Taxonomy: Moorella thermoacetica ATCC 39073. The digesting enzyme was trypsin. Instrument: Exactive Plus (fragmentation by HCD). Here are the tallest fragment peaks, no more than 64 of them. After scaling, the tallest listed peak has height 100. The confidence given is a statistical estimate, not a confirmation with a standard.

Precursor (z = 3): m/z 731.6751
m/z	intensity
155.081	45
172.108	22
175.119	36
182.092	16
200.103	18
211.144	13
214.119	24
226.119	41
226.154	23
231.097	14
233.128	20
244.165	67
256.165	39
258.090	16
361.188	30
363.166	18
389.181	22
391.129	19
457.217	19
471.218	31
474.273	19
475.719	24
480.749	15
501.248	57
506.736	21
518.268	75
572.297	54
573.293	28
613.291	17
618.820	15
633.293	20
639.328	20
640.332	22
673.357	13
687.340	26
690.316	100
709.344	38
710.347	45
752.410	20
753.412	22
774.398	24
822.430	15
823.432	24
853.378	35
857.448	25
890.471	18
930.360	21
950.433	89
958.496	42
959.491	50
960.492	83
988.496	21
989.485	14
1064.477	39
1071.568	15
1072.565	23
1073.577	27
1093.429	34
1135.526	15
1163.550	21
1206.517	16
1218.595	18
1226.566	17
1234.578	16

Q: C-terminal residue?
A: Residue: arginine (R).

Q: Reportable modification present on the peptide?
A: Reportable modification: yes; oxidation on M6.

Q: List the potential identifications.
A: {"QAYLQM(+15.99)AHAVNPYGDGQASR": "99%"}

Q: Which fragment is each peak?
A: 172.108 is a(2) | 175.119 is y(1) | 182.092 is b(2)-H2O | 200.103 is b(2) | 363.166 is b(3) | 471.218 is b(8)-H2O²⁺ | 475.719 is y(9)²⁺ | 506.736 is b(9)-H2O²⁺ | 518.268 is y(5) | 613.291 is b(11)-H2O²⁺ | 633.293 is y(6) | 687.340 is b(6)-CH4SO | 690.316 is y(7) | 710.347 is parent-CH4SO³⁺ | 853.378 is y(8) | 950.433 is y(9) | 1064.477 is y(10) | 1163.550 is y(11) | 1226.566 is b(11)-NH3 | 1234.578 is y(12)
Looks chimeric with: GGVIM(+15.99)DVTTPEQAK/2 at m/z 731.37, with 214.119 is b(3) | 774.398 is y(7) | 988.496 is y(9) | 1135.526 is y(10)